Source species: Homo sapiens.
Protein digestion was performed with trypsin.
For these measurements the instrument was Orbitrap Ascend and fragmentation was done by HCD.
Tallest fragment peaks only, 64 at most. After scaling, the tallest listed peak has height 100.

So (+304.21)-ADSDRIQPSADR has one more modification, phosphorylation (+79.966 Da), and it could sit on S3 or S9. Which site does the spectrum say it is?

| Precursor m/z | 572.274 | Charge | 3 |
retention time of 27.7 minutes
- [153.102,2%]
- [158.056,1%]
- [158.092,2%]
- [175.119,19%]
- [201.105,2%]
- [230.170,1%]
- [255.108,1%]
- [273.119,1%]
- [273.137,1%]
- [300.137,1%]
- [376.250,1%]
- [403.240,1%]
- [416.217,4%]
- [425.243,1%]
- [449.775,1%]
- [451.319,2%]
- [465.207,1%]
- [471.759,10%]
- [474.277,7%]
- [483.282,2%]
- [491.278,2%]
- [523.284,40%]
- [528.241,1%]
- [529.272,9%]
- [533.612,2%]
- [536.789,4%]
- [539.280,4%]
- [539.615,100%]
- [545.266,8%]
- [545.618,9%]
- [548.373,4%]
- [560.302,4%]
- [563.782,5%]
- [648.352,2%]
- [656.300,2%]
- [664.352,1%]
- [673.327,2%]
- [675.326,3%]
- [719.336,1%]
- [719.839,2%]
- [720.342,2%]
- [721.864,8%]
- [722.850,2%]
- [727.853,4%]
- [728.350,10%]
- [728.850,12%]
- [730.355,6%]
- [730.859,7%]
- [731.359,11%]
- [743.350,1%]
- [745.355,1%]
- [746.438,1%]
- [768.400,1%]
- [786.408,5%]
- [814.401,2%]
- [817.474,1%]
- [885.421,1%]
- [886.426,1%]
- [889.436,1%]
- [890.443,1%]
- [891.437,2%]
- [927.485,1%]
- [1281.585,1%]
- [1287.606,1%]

Ion evidence (y8++ at 471.759, y9++ at 529.272 and y5 at 545.266) fits S3, not S9. The modification lies on S3, hence (+304.21)-ADS(+79.97)DRIQPSADR.

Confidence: 99%
Labelled peaks: y1-NH3 = 158.092, y1 = 175.119, y2-NH3 = 273.119, y5++ = 273.137, b1 = 376.250, b5-H3PO4++ = 416.217, b5++ = 465.207, y8++ = 471.759, b2 = 491.278, y5-NH3 = 528.241, y9++ = 529.272, b7-H3PO4++ = 536.789, precursor-H3PO4+++ = 539.615, y5 = 545.266, b3-H3PO4 = 560.302, y10-H3PO4++ = 563.782, y6-NH3 = 656.300, b10-H3PO4++ = 664.352, y6 = 673.327, b4-H3PO4 = 675.326, b11-H3PO4++ = 721.864, y7-H2O = 768.400, y7 = 786.408